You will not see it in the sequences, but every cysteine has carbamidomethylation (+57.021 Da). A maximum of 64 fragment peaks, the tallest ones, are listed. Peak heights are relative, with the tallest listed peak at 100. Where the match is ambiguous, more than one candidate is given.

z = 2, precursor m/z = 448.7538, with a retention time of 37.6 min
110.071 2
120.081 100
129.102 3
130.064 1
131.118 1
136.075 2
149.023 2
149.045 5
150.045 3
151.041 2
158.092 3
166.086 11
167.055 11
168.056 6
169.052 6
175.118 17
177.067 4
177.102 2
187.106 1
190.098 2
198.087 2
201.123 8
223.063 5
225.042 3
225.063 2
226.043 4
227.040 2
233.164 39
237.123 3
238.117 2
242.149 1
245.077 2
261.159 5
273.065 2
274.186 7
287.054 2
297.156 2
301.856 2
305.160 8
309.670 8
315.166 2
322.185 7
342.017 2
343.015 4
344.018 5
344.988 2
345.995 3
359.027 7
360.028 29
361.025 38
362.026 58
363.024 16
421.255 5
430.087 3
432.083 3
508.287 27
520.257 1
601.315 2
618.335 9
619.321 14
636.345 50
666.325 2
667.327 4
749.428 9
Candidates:
1) FLQSVFR (confident)
Modified residues: none
Formula: C43H65N11O10
Measured neutral mass: 895.493 Da
Residues the ladder does not order: none
Ion assignments:
| m/z | ion |
|---|---|
| 120.081 | imm F |
| 158.092 | y1-NH3 |
| 175.118 | y1 |
| 187.106 | SV internal |
| 233.164 | a2 |
| 242.149 | LQ internal |
| 261.159 | b2 |
| 297.156 | QSV-H2O internal |
| 305.160 | y2-NH3 |
| 309.670 | y5-H2O²⁺ |
| 315.166 | QSV internal |
| 322.185 | y2 |
| 421.255 | y3 |
| 508.287 | y4 |
| 618.335 | y5-H2O |
| 619.321 | y5-NH3 |
| 636.345 | y5 |
| 749.428 | y6 |

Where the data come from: Peptides were produced with trypsin as the protease. Spectra were recorded on Q Exactive using HCD fragmentation.